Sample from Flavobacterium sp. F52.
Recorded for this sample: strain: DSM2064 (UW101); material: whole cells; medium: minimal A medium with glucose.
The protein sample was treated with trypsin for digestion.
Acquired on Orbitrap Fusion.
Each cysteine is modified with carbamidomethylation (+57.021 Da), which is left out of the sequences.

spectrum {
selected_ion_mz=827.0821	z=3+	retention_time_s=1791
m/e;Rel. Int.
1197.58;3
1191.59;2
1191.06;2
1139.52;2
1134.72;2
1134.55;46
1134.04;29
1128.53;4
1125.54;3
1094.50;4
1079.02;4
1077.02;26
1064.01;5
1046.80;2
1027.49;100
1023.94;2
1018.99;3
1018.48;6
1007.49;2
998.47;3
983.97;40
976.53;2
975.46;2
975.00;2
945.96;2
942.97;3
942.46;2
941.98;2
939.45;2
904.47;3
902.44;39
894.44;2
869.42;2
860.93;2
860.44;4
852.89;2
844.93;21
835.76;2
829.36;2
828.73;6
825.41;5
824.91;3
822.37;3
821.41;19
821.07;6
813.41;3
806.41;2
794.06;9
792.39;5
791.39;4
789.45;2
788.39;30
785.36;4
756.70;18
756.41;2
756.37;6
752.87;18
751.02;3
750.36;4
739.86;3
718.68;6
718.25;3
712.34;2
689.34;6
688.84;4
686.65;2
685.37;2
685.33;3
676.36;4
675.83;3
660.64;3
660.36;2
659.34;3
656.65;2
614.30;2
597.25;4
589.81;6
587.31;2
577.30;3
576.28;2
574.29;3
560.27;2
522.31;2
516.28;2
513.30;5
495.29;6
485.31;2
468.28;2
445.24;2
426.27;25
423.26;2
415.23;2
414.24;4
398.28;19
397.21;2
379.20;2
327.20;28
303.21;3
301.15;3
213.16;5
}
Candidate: VLNVSYDLAQETDASGRPSTVTR
Posterior probability: 99%
Other candidates: none
Modifications: none; Chemical formula: C104H171N31O39; Theoretical neutral mass: 2478.2350 Da; Precursor error: -4.3 ppm; Share of listed intensity explained: 71%; Bonds covered: 12 of 22
Peak identities: internal NVS at 301.15, b3 at 327.20, a4 at 398.28, b4 at 426.27, a5 at 485.31, b5-H2O at 495.29, b5 at 513.30, y10(2+) at 516.28, b6-NH3 at 659.34, y6 at 660.36, b6 at 676.36, y13(2+) at 688.84, y13(2+)+i at 689.34, y14(2+) at 752.87, y21(3+) at 756.37, y15(2+) at 788.39, b7 at 791.39, y22(3+) at 794.06, precursor-H2O(3+) at 821.07, precursor-NH3(3+) at 821.41, y16(2+) at 844.93, y17(2+) at 902.44, b8 at 904.47, y18-NH3(2+) at 975.46, y18(2+) at 983.97, y19-H2O(2+) at 1018.48, y19(2+) at 1027.49, y20(2+) at 1077.02, y21(2+) at 1134.04, y21(2+)+i at 1134.55